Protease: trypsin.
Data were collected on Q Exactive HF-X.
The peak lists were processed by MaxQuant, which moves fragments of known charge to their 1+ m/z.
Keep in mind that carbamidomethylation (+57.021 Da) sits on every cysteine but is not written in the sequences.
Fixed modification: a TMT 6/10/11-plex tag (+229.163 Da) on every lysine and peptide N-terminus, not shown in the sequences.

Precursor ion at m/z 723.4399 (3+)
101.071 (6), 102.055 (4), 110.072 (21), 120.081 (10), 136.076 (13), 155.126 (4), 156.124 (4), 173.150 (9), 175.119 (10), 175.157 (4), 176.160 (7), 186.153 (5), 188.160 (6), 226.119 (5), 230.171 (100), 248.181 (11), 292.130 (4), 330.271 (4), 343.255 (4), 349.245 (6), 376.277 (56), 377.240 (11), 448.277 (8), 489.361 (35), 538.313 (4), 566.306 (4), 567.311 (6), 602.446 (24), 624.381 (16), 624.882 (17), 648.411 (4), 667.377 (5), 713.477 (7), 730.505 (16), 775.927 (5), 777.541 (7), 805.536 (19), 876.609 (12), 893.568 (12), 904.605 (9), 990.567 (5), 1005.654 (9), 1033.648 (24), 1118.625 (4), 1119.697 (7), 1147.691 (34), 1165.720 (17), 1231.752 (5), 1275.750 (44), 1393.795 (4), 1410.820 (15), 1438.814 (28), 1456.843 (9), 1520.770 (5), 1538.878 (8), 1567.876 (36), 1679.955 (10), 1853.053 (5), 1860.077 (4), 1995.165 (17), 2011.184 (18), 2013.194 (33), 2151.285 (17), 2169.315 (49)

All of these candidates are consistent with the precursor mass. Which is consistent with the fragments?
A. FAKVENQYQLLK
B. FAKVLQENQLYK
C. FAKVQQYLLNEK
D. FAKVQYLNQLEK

It is A, FAKVENQYQLLK. Series b and y, matched ions: 14 for A, 5 for B, 5 for C and 5 for D.

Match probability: 0.99
What each peak is: 230.171: intact tag; 376.277: y1; 1275.750: b7; 489.361: y2; 1147.691: b6; 1438.814: b8; 1033.648: b5; 602.446: y3; 805.536: b3; 730.505: y4; 1410.820: a8; 136.076: imm(Y); 893.568: y5; 876.609: a4; 377.240: b1; 1679.955: b10; 120.081: imm(F); 904.605: b4; 1005.654: a5; 448.277: b2; 777.541: a3; 713.477: y4-NH3; 1119.697: a6; 349.245: a1; 101.071: imm(Q); 292.130: int QY; 102.055: imm(E)